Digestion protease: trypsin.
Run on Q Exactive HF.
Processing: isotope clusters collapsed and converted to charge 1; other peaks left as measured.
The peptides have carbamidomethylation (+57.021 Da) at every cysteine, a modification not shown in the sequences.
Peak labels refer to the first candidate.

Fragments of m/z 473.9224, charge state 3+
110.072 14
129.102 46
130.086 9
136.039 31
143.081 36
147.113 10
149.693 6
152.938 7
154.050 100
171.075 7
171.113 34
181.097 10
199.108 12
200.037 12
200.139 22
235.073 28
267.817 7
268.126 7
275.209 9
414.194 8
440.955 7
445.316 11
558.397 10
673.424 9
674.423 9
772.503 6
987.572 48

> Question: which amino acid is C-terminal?
K (lysine).

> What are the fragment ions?
147.11 is y1 +K; 275.21 is y2 +K; 445.32 is y4 +VA; 558.40 is y5 +L; 673.42 is y6 +D; 772.50 is y7 +V; 987.57 is y10 +SGA; 235.07 is b2 +SM[Oxidation]; 129.10 is y1-H2O; 130.09 is y1-NH3; 171.08 is b2-CH4SO

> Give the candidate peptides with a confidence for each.
SM[Oxidation]PTSGAVDLVAKK - firm, 99%

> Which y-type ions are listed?
y1, y2, y4, y5, y6, y7 and y10.

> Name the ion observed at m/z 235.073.
It is b2 at m/z 235.073: the first 2 residues (SM), charge 1+.